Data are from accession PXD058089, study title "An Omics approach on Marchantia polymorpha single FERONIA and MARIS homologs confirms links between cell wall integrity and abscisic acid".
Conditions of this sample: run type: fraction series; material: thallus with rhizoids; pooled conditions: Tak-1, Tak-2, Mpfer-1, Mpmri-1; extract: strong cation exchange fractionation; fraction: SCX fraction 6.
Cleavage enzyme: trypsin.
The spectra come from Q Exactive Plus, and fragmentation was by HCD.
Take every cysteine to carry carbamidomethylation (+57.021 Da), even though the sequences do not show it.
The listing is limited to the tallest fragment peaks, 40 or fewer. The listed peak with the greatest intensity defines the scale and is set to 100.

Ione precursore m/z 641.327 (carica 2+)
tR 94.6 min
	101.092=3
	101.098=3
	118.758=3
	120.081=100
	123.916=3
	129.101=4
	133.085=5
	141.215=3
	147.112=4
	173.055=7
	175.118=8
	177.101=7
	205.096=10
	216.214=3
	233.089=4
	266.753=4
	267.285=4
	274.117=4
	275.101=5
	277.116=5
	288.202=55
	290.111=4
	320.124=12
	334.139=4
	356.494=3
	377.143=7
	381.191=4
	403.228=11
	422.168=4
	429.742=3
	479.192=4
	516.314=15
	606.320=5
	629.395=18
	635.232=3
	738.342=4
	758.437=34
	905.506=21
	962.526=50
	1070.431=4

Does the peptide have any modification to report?
Negative.

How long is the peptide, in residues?
The peptide has 11 residues.

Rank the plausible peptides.
DGFGFEILDIR
Confidence: 0.99

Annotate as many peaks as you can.
175.118 y(1)
288.202 y(2)
403.228 y(3)
516.314 y(4)
629.395 y(5)
758.437 y(6)
905.506 y(7)
962.526 y(8)
173.055 b(2)
320.124 b(3)
377.143 b(4)
177.101 int. GF-CO
205.096 int. GF
277.116 int. FE
334.139 int. GFE
120.081 imm. F

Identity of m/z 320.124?
mz=320.124; ion=b(3); description=the first 3 residues (DGF), charge 1+